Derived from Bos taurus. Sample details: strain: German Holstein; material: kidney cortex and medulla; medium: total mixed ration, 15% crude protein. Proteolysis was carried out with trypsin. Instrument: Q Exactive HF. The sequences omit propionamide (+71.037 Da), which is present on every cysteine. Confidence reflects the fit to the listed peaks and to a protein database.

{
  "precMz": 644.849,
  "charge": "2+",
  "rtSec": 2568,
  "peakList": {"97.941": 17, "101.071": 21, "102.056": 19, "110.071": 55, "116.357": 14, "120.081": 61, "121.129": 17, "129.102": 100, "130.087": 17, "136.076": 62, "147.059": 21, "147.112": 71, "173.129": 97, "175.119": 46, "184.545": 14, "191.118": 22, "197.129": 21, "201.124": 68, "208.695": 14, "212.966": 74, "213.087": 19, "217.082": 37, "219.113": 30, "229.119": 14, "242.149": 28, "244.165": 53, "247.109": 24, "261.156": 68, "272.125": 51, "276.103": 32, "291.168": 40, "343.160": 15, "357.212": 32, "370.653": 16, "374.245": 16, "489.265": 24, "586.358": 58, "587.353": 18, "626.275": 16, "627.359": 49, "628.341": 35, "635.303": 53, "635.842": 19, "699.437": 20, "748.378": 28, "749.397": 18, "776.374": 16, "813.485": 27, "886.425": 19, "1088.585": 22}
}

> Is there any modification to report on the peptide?
No.

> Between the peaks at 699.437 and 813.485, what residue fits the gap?
The gap amounts to 114.048; the matching residue is asparagine (N) at residue mass 114.043.

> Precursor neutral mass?
The expression (m/z − 1.00728) × 2 evaluates to 1287.683 Da.

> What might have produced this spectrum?
TVTCNIPVVSGK
Confidence: 99%
Not ruled out: none found

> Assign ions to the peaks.
y1-H2O+: 129.102
a2+: 173.129
y1+: 147.112
b2+: 201.124
y6+: 586.358
y3+: 291.168
y8+: 813.485
y10+: 1088.585
y7+: 699.437
parent-H2O++: 635.842
y1-NH3+: 130.087

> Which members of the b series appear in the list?
b2.

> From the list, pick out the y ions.
y1, y3, y6, y7, y8 and y10.

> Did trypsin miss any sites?
No.